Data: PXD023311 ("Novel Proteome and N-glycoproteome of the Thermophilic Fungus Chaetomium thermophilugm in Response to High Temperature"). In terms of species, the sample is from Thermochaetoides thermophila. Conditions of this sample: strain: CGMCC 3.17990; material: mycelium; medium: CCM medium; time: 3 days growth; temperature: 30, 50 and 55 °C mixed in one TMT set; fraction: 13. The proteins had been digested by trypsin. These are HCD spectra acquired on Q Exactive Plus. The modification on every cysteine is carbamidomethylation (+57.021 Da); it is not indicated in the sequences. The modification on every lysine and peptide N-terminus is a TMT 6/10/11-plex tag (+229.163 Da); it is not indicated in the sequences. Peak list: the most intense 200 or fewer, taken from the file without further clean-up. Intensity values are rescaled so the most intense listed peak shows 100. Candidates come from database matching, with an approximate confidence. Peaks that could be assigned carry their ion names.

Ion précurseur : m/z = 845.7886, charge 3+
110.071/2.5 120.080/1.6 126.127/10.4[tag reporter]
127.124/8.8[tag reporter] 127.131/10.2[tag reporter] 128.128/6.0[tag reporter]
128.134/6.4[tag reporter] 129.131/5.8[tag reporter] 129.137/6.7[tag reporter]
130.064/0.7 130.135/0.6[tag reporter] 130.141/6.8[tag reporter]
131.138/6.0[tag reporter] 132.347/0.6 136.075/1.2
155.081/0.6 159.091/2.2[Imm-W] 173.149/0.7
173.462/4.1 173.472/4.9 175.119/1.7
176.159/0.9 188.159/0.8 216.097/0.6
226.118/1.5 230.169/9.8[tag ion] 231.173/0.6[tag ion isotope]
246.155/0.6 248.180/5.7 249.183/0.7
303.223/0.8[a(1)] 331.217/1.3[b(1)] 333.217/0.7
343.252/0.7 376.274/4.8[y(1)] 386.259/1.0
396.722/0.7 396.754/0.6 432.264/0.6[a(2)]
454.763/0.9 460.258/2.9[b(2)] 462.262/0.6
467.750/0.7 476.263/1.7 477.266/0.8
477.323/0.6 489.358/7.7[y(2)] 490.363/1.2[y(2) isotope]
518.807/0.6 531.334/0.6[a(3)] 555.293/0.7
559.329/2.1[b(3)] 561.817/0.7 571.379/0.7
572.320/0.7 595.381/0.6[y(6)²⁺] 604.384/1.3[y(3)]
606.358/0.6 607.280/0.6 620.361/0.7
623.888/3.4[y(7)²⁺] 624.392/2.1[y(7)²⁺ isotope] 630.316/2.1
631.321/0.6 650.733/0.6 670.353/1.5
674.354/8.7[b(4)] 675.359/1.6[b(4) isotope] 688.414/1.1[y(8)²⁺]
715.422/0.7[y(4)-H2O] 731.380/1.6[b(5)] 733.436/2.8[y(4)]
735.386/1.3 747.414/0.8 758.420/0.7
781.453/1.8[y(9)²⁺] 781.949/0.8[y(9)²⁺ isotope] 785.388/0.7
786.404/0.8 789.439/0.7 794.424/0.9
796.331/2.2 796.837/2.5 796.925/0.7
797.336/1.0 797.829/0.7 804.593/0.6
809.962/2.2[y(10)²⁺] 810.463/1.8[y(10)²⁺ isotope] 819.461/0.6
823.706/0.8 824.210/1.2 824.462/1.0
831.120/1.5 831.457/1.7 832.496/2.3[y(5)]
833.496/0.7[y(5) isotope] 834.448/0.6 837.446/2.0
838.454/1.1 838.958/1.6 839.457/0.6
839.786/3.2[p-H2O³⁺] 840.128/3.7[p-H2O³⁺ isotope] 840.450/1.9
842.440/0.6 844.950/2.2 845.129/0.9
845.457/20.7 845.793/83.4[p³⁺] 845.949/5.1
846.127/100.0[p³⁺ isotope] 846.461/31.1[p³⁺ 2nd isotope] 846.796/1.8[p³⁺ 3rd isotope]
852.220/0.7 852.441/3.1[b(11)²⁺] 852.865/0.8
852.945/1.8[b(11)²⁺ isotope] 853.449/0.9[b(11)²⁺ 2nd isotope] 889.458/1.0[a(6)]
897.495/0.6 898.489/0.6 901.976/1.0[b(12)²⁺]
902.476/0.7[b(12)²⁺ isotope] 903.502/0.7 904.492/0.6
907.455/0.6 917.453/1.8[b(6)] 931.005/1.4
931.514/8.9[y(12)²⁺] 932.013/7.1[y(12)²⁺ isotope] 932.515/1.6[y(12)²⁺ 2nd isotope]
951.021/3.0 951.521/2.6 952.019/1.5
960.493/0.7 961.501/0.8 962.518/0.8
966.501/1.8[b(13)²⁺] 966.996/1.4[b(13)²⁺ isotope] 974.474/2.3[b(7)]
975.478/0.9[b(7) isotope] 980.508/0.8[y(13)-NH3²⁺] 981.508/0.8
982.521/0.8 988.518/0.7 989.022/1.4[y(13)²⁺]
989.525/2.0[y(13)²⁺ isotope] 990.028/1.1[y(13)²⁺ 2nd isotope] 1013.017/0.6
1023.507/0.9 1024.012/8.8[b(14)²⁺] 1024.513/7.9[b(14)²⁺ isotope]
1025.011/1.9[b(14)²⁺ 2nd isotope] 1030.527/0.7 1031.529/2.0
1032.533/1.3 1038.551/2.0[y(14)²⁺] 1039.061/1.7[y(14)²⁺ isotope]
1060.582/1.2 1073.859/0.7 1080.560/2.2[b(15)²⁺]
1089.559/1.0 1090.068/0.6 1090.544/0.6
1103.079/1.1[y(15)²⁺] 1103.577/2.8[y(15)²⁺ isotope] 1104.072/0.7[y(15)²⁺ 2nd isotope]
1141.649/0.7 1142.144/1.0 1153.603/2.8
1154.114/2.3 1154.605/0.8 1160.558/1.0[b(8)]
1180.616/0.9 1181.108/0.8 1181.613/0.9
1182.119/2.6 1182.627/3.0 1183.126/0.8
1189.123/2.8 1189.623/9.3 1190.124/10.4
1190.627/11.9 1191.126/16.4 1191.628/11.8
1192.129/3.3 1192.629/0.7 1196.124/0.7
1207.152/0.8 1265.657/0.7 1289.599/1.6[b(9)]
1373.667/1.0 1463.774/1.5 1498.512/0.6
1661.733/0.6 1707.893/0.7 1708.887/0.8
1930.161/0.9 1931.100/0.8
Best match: TEVDGWGWEGKVEDIK
Certainty: 0.90
PTMs: only the fixed ones
Formula: C107[13C]12H182N23[15N]3O34
Calculated mass: 2534.3625 Da
Matched intensity: 66%
Bonds covered: 15 of 15
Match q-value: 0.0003
Protein: 3-keto-steroid reductase (CTHT_0040790, G0SA28)
Residues: 376-391
Protein's organism: Chaetomium thermophilum
Observed mass: 2534.344 Da
Order not shown by the fragments: none
Another precursor seems to contribute: VDGAYVQFLTNHGNLEENMR [z=3] - y(1) 175.119, b(4) 572.320, b(5) 735.386, b(6) 834.448, b(7) 962.518